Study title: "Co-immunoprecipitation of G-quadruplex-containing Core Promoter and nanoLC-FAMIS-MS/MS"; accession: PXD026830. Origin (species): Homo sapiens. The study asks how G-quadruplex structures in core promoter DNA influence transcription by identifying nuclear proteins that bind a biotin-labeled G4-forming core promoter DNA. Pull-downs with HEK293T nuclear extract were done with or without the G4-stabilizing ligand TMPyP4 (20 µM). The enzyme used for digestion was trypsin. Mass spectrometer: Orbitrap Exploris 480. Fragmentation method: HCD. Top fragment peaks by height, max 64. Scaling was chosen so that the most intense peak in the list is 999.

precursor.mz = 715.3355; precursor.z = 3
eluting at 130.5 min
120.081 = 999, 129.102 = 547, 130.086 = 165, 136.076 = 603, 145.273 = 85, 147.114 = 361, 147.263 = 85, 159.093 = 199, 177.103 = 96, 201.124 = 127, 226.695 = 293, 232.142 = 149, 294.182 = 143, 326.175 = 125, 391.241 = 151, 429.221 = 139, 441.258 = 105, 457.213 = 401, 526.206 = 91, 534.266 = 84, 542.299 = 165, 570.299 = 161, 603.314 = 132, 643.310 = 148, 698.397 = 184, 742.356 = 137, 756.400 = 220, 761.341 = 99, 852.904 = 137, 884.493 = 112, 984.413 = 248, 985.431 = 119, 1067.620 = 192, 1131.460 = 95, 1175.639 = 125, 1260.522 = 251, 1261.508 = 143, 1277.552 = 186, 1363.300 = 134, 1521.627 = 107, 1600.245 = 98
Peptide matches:
#1 YDGFRESEFEKLSDFFK: confident, 99%
Calculated monoisotopic mass: 2142.9898 Da; Bond coverage: 8 of 16; Protein's organism: Homo sapiens; Observed mass: 2142.985 Da
Identified fragments:
120.081 = 999 <Imm-F>, 129.102 = 547 <y1-H2O>, 130.086 = 165 <y1-NH3>, 136.076 = 603 <Imm-Y>, 145.273 = 85 <unknown>, 147.114 = 361 <y1>, 147.263 = 85 <unknown>, 159.093 = 199 <unknown>, 177.103 = 96 <unknown>, 201.124 = 127 <internal-LS>, 226.695 = 293 <unknown>, 232.142 = 149 <unknown>, 294.182 = 143 <y2>, 326.175 = 125 <unknown>, 391.241 = 151 <unknown>, 429.221 = 139 <unknown>, 441.258 = 105 <y3>, 457.213 = 401 <unknown>, 526.206 = 91 <unknown>, 534.266 = 84 <unknown>, 542.299 = 165 <unknown>, 570.299 = 161 <unknown>, 603.314 = 132 <unknown>, 643.310 = 148 <y5>, 698.397 = 184 <unknown>, 742.356 = 137 <b12-H2O^2+>, 756.400 = 220 <y6>, 761.341 = 99 <unknown>, 852.904 = 137 <unknown>, 884.493 = 112 <y7>, 984.413 = 248 <b8>, 985.431 = 119 <unknown>, 1067.620 = 192 <unknown>, 1131.460 = 95 <b9>, 1175.639 = 125 <unknown>, 1260.522 = 251 <b10>, 1261.508 = 143 <unknown>, 1277.552 = 186 <unknown>, 1363.300 = 134 <unknown>, 1521.627 = 107 <unknown>, 1600.245 = 98 <unknown>